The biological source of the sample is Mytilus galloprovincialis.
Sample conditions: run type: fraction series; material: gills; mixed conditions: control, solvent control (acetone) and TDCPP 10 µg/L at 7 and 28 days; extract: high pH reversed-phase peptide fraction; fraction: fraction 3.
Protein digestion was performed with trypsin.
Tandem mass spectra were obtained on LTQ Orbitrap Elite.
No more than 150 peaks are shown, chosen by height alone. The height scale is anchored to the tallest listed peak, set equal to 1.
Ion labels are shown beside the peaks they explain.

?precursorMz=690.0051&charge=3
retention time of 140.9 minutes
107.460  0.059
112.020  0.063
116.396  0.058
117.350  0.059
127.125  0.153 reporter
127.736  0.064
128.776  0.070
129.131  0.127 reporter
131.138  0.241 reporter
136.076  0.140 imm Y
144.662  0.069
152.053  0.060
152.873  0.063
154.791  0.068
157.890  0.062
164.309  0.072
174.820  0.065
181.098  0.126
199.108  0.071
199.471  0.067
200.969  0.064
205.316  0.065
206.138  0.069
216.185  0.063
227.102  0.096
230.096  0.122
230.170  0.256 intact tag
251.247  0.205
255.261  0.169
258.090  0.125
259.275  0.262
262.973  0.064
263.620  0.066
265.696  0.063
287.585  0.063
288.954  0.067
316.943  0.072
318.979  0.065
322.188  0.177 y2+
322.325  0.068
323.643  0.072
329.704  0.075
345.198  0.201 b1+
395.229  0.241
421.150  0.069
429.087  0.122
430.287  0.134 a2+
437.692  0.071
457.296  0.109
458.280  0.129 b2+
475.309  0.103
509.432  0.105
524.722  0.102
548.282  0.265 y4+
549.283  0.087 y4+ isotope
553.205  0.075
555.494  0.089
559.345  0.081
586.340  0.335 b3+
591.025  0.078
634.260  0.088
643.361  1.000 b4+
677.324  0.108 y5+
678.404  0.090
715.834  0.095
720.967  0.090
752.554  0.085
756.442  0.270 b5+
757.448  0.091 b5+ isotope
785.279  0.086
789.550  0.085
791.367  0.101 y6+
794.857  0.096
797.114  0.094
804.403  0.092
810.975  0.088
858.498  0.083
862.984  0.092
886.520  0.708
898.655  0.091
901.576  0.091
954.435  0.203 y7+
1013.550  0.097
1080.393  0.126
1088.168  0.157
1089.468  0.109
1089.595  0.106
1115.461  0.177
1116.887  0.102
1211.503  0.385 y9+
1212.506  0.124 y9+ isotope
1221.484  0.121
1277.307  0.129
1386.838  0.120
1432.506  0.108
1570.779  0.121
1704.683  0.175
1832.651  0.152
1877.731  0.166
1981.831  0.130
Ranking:
1. [TMT6plex]-DIQGLTPC[Carbamidomethyl]YNEPEFR (confidence 0.99)
Chemical formula: C88[13C]4H139N22[15N]O29S; Mass error: +0.0 ppm; Explained intensity: 35%; Protein: Uncharacterized protein (MGAL_10B007154, A0A8B6E653); Protein positions: 99-113; Taxon: Mytilus galloprovincialis; Observed mass: 2066.993 Da; Stretches of unproven order: P7-C8, P12-E13, F14-R15